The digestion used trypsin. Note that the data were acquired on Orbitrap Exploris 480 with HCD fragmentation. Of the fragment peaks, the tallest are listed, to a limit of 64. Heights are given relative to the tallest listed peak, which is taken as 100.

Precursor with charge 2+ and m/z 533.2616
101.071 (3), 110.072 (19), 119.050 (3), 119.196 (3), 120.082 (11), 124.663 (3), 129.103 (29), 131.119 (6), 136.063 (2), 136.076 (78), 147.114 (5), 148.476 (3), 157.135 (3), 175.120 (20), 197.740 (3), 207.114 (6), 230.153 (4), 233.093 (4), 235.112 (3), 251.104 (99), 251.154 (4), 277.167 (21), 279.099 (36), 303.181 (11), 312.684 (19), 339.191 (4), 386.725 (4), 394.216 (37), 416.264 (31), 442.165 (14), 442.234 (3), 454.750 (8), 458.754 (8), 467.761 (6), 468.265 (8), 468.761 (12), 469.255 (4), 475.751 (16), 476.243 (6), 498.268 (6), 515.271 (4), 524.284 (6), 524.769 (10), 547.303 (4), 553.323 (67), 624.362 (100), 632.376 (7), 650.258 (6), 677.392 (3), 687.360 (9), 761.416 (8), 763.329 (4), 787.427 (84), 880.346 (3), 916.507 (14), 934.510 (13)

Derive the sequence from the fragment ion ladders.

Since the precursor at m/z 533.2616 has charge 2+, its neutral mass is 1064.509 Da.

Here is the y series, read from the C-terminus and starting from water plus a proton (19.018):
y1 175.120: +156.102 = R
y2 303.181: +128.061 = Q
y3 416.264: +113.083 = L/I
y4 553.323: +137.059 = H
y5 624.362: +71.039 = A
y6 787.427: +163.065 = Y
From the last y ion to the whole peptide (MH+): 278.09 = possibly D + Y, or F + M, or M + M(+15.99) (order not shown)

Reading the b ions from the N-terminus, with a proton (1.007) as the start:
b2 279.099: +278.092 = possibly D + Y, or F + M, or M + M(+15.99) (order not shown)
b3 442.165: +163.066 = Y
b5 650.258: +208.093 = possibly A + H (order not shown)
The gap from the last b ion to the whole peptide (MH+, less water) is 397.25, which corresponds to unidentified residues

These steps get as far as [278.092 Da]YAHLQR, leaving the gaps open. Any L could be I.

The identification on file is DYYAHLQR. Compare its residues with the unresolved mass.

Gap 278.092 -> DY (278.090)
Total: 1064.504 Da calculated, 1064.509 Da from the precursor.

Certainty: confident, 99%
Labelled peaks:
624.362	y5
251.104	a2
787.427	y6
136.076	Y immonium
553.323	y4
394.216	y6^2
279.099	b2
416.264	y3
277.167	y4^2
175.120	y1
312.684	y5^2
110.072	H immonium
475.751	y7^2
442.165	b3
303.181	y2
650.258	b5
251.154	HL internal
101.071	Q immonium